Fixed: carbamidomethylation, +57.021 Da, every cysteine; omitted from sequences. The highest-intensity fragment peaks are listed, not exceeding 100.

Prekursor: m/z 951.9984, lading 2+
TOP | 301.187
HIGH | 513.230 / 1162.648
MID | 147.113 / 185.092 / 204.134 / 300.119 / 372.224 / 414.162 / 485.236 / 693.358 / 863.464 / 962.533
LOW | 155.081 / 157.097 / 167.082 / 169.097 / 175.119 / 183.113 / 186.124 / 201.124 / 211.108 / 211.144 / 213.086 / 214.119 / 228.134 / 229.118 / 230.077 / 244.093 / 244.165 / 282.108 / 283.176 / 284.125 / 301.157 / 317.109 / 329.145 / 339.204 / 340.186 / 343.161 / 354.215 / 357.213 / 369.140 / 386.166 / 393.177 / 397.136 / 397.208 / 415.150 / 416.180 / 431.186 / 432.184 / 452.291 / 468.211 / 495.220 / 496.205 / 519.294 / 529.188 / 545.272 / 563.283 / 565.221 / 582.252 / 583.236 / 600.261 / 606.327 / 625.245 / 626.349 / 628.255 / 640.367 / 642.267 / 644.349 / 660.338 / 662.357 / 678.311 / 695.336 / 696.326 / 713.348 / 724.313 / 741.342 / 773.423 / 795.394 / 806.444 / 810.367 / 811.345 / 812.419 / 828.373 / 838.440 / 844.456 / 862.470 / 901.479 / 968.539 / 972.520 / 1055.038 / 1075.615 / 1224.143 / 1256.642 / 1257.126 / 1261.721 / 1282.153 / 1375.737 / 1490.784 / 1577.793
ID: IDPSDNVSIVGLSSFAPGK [0.99]
Chemical formula: C84H135N21O29
Theoretical neutral mass: 1901.9735 Da
Precursor mass error: +4.6 ppm
Bonds covered: 15 of 18
Protein: Probable aconitate hydratase, mitochondrial (aco-2, P34455)
Position in protein: 712-730
Species: Caenorhabditis elegans
Measured neutral mass: 1901.982 Da
Annotation:
| m/z | ion |
|---|---|
| 147.113 | y1+ |
| 204.134 | y2+ |
| 301.187 | y3+ |
| 372.224 | y4+ |
| 519.294 | y5+ |
| 606.327 | y6+ |
| 693.358 | y7+ |
| 806.444 | y8+ |
| 863.464 | y9+ |
| 962.533 | y10+ |
| 1075.615 | y11+ |
| 1162.648 | y12+ |
| 1261.721 | y13+ |
| 1490.784 | y15+ |
| 229.118 | b2+ |
| 642.267 | b6+ |
| 741.342 | b7+ |
| 828.373 | b8+ |
| 186.124 | y2-H2O+ |
| 283.176 | y3-H2O+ |
| 354.215 | y4-H2O+ |
| 211.108 | b2-H2O+ |
| 625.245 | b6-NH3+ |
| 724.313 | b7-NH3+ |
| 810.367 | b8-H2O+ |
| 811.345 | b8-NH3+ |
| 201.124 | a2+ |
| 713.348 | a7+ |
| 155.081 | int. PG |
| 157.097 | int. VG |
| 167.082 | int. PS-H2O |
| 169.097 | int. AP |
| 185.092 | int. PS |
| 213.086 | int. DP |
| 214.119 | int. NV |
| 230.077 | int. DN |
| 282.108 | int. DPS-H2O |
| 300.119 | int. DPS |
| 317.109 | int. SDN |
| 329.145 | int. DNV |
| 357.213 | int. SIVG |
| 393.177 | int. SSFA |
| 414.162 | int. PSDN |
| 415.150 | int. DPSD |
| 416.180 | int. SDNV |
| 513.230 | int. PSDNV |
| 600.261 | int. PSDNVS |

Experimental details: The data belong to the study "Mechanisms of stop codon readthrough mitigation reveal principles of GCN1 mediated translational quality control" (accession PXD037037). Species listed for the study: Caenorhabditis elegans and Homo sapiens. Enzymatic digestion was performed using trypsin. Spectra were recorded on Q Exactive HF using HCD fragmentation.